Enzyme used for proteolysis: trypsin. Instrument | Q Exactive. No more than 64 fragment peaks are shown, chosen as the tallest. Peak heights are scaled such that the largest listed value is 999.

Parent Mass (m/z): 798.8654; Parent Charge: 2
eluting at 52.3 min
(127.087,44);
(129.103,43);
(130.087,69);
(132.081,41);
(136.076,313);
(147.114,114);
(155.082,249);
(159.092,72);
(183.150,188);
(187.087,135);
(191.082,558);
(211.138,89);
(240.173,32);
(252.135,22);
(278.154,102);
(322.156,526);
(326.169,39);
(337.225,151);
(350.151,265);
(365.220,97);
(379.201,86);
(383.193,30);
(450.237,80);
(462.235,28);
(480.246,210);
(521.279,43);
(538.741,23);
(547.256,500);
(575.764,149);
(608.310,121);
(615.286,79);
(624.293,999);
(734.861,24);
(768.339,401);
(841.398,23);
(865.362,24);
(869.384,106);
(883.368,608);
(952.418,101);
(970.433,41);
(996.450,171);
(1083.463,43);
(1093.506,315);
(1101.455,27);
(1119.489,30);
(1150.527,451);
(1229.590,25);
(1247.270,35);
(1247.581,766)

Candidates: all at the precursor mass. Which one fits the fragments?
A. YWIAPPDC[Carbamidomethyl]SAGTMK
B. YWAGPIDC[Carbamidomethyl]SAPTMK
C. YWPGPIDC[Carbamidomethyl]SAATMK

YWPGPIDC[Carbamidomethyl]SAATMK, choice C. Ion matches (b and y): 6 for A, 6 for B and 16 for C.

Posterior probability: 0.99
Peak assignments:
mz,ion
624.293,y12 2+
1247.581,y12
883.368,y8
322.156,a2
547.256,y10 2+
1150.527,y11
768.339,y7
1093.506,y10
136.076,Imm-Y
350.151,b2
155.082,internal-PG
480.246,internal-PGPID
996.450,y9
575.764,y11 2+
608.310,y6
147.114,y1
278.154,y2
365.220,internal-PGPI
379.201,y3
450.237,y4
615.286,y12-H2O 2+
159.092,Imm-W
130.087,y1-NH3
127.087,internal-PG-CO
521.279,y5
129.103,y1-H2O
326.169,internal-PID
383.193,internal-GPID
865.362,y8-H2O
538.741,y10-NH3 2+
252.135,internal-PGP